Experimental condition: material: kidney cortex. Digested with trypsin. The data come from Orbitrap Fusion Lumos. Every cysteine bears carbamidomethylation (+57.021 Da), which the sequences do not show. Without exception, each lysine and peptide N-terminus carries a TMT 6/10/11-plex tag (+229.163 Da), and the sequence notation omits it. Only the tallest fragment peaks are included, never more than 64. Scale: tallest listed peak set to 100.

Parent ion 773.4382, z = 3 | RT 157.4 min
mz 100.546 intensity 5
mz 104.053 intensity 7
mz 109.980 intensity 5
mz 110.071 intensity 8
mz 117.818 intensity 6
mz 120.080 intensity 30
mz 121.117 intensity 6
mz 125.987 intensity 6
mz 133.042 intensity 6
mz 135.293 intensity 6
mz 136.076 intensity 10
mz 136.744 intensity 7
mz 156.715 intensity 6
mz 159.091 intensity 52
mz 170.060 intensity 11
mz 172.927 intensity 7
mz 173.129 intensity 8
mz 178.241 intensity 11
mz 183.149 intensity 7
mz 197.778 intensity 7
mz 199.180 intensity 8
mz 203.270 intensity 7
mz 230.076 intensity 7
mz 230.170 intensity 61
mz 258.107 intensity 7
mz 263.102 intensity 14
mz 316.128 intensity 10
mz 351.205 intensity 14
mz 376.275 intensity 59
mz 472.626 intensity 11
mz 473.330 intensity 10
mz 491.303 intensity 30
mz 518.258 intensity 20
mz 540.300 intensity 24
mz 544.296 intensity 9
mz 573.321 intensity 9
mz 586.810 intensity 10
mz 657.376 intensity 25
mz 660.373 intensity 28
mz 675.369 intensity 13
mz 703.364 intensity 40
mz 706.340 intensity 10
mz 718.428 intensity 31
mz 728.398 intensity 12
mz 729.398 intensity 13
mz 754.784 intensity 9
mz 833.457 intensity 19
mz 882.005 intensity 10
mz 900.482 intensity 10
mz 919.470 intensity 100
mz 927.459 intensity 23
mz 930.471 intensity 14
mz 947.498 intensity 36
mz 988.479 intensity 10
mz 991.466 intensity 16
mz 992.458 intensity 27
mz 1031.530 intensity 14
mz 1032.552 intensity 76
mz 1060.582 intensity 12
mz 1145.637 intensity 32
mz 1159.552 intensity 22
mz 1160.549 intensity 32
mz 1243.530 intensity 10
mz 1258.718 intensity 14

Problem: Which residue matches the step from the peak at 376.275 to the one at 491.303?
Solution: The residue mass of aspartate (D) is 115.027, which matches the gap of 115.028.

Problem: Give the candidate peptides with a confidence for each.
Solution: EQGLFDLIIINDNLDK
Certainty: firm, 99%

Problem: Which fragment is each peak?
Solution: 919.470 [b6] | 1032.552 [b7] | 230.170 [cleaved tag] | 376.275 [y1] | 947.498 [y6] | 1145.637 [b8] | 718.428 [y4] | 120.080 [Imm-F] | 491.303 [y2] | 657.376 [b4] | 833.457 [y5] | 263.102 [int(FD)] | 351.205 [y4-NH3^2] | 1258.718 [b9] | 930.471 [y6-NH3] | 1060.582 [y7] | 544.296 [b3] | 230.076 [int(ND)]

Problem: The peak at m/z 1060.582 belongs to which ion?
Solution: m/z 1060.582 = y7; the last 7 residues (INDNLDK), charge 1+.

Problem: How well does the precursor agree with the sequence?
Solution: Against the calculated m/z of 773.4384, the error is -0.3 ppm.